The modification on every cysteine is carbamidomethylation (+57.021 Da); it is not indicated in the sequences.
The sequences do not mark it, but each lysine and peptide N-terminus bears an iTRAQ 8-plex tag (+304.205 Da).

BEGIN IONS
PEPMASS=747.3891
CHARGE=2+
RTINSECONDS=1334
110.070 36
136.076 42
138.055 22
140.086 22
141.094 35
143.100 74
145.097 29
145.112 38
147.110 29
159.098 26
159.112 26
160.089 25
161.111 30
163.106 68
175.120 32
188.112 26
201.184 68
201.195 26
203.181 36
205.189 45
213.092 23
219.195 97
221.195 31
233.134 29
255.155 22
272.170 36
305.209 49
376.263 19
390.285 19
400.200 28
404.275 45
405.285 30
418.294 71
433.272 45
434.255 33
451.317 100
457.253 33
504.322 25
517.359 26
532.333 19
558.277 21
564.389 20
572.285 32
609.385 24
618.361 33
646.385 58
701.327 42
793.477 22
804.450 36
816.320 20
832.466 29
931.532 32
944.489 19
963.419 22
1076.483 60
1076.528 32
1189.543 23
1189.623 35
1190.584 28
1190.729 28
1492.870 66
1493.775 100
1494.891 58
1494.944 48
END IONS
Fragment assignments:
- y(1), 175.120
- y(2), 272.170
- b(1), 418.294
- y(4), 457.253
- y(5), 572.285
- y(6), 701.327
- b(4), 793.477
- y(8), 963.419
- y(9), 1076.483
Top candidate: ILFDEDANPR
Assignment confidence: 0.90
Modifications: only the fixed ones
Chemical formula: C59[13C]7H104N17[15N]O21
Precursor mass error: -12.9 ppm
Intensity explained: 15%
Bonds covered: 7 of 9
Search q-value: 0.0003
Measured neutral mass: 1492.764 Da

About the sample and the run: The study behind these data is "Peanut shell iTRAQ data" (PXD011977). Material from Arachis hypogaea was analysed. Sample conditions: run type: fraction series; material: shell; extract: high-pH reversed-phase peptide fraction; itraq channels: mixed treatment conditions. Proteins were subjected to digestion with trypsin. Data acquired on TripleTOF 5600.